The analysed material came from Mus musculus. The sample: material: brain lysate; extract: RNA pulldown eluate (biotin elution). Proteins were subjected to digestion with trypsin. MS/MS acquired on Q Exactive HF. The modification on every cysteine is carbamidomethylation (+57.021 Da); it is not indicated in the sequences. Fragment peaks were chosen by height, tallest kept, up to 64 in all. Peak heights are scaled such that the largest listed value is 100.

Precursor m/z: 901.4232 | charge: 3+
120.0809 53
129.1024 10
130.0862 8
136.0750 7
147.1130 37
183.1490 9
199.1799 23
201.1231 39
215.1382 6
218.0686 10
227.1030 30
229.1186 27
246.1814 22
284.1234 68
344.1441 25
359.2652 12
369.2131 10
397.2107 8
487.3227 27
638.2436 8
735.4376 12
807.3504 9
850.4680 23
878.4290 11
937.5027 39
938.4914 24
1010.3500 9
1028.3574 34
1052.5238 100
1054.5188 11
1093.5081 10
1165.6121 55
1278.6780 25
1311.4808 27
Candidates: {"DLDFM[Oxidation]QDM[Oxidation]PEGLLLDSDTFGALVK": "99%"}
Molecular formula: C118H184N26O42S2
Calculated monoisotopic mass: 2701.2503 Da
Mass error: -0.9 ppm
Bonds covered: 15 of 23
Protein: Phosphatidylinositol 4-phosphate 5-kinase type-1 gamma (Pip5k1c, O70161)
Neutral mass: 2701.248 Da
Order not shown by the fragments: D1-L2, F4-M5, Q6-M8, P9-G11, T18-F19, G20-A21
Labelled peaks:
120.08,imm. F
129.10,y1-H2O
130.09,y1-NH3
147.11,y1
201.12,a2
227.10,internal-PE
229.12,b2
246.18,y2
284.12,internal-PEG
344.14,b3
359.27,y3
397.21,internal-PEGL
487.32,y5
638.24,b5
735.44,y7
850.47,y8
937.50,y9
1010.35,b8-H2O
1028.36,b8
1052.52,y10
1165.61,y11
1278.68,y12
1311.48,b11